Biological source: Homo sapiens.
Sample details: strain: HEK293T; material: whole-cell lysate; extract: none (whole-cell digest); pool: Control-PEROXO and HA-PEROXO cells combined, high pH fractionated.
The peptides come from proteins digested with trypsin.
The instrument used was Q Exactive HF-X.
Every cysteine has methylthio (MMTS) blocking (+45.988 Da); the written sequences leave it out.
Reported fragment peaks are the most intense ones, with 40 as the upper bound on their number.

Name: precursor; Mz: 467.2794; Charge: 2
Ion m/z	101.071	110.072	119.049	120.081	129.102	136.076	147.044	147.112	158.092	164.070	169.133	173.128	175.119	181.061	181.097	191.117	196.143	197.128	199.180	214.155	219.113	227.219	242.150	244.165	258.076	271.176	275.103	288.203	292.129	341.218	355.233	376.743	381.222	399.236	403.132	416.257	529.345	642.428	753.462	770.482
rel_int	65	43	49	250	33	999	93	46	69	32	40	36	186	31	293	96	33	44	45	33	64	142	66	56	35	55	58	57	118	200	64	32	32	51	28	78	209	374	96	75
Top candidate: YQLLQLR
Certainty: near certain, 99%
Mods: none; Elemental formula: C43H72N12O11; Calculated monoisotopic mass: 932.5444 Da; Mass error: -0.1 ppm; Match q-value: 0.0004
Fragment assignments: Q immonium (101.071); Y immonium (136.076); y1-NH3+ (158.092); y1+ (175.119); QL-CO internal (214.155); QL internal (242.150); y2-NH3+ (271.176); b2-NH3+ (275.103); y2+ (288.203); b2+ (292.129); QLL internal (355.233); y3-NH3+ (399.236); y3+ (416.257); y4+ (529.345); y5+ (642.428); y6-NH3+ (753.462); y6+ (770.482)